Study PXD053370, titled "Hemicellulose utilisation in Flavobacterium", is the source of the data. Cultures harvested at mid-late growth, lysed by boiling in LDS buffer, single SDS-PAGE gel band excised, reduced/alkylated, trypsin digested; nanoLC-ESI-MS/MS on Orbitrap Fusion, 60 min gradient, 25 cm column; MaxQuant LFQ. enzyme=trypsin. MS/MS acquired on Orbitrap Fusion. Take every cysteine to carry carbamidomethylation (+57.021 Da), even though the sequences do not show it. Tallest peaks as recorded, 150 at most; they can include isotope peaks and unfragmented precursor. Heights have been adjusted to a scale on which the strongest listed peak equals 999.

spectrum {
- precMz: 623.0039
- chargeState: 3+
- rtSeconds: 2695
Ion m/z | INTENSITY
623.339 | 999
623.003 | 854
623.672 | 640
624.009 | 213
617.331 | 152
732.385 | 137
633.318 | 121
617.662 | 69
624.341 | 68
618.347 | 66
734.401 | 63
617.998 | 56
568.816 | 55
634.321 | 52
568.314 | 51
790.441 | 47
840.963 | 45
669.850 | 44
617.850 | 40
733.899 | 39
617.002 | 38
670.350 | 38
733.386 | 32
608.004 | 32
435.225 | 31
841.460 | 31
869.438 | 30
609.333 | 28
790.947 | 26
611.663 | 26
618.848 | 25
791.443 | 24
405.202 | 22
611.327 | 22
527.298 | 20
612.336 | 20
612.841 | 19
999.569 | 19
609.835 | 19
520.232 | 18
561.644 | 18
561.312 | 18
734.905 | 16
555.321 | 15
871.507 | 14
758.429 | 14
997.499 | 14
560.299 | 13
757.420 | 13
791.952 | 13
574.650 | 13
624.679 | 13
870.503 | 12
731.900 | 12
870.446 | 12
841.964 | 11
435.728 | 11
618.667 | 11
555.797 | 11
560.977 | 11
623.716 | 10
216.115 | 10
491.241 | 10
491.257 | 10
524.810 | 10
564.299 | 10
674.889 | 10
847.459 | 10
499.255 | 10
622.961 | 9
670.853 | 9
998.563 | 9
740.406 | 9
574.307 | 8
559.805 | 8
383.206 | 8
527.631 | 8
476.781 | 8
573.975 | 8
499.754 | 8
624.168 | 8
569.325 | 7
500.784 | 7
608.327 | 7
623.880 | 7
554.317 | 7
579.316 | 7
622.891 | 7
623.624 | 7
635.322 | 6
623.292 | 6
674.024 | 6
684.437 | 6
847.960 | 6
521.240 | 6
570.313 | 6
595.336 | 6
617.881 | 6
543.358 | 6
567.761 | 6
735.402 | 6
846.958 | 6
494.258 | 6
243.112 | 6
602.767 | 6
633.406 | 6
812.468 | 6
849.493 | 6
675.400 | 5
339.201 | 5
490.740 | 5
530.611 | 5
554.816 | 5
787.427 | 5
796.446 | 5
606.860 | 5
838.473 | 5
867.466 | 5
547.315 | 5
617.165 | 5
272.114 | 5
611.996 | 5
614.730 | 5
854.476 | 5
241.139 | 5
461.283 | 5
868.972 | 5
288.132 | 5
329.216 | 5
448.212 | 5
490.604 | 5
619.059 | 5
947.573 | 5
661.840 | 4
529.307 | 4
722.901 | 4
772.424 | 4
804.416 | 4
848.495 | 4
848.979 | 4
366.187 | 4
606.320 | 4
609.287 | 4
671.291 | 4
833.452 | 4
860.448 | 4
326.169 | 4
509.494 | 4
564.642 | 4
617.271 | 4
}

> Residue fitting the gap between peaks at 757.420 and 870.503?
Delta = 113.083; match: leucine or isoleucine (L/I) (residue mass 113.084).

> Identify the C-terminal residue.
Arginine [R].

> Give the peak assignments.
{"405.202": "y(3)+ +TER", "520.232": "y(4)+ +D", "633.318": "y(5)+ +I", "732.385": "y(6)+ +V", "869.438": "y(7)+ +H", "435.225": "y(7)++", "997.499": "y(8)+ +Q", "499.255": "y(8)++", "555.797": "y(9)++ +I", "669.850": "y(11)++ +DI", "733.899": "y(12)++ +K", "790.441": "y(13)++ +I", "527.298": "y(13)+++", "840.963": "y(14)++ +T", "560.977": "y(14)+++", "288.132": "b(2)+ +WT", "529.307": "b(4)+ +IK", "757.420": "b(6)+ +DI", "870.503": "b(7)+ +I", "998.563": "b(8)+ +Q", "568.314": "b(9)++ +H", "617.850": "b(10)++ +V", "731.900": "b(12)++ +ID", "490.740": "y(8)-NH3++", "383.206": "b(3)-H2O+", "559.805": "b(9)-NH3++", "609.333": "b(10)-NH3++", "722.901": "b(12)-H2O++", "617.002": "parent-H2O+++", "617.331": "parent-NH3+++", "623.003": "parent+++", "435.728": "y(7)++ 13C", "499.754": "y(8)++ 13C", "521.240": "y(4)+ 13C", "527.631": "y(13)+++ 13C", "561.312": "y(14)+++ 13C", "561.644": "y(14)+++ 13C2", "568.816": "b(9)++ 13C", "609.835": "b(10)-NH3++ 13C", "617.662": "parent-NH3+++ 13C", "617.998": "parent-NH3+++ 13C2", "623.339": "parent+++ 13C", "623.672": "parent+++ 13C2", "624.009": "parent+++ 13C3", "634.321": "y(5)+ 13C", "635.322": "y(5)+ 13C2", "670.350": "y(11)++ 13C", "670.853": "y(11)++ 13C2", "733.386": "y(6)+ 13C", "734.401": "y(12)++ 13C", "734.905": "y(12)++ 13C2", "735.402": "y(12)++ 13C3", "790.947": "y(13)++ 13C", "791.443": "y(13)++ 13C2", "791.952": "y(13)++ 13C3", "841.460": "y(14)++ 13C", "841.964": "y(14)++ 13C2", "870.446": "y(7)+ 13C"}

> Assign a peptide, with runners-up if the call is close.
WTIKDIIQHVIDTER
Est. probability: 99%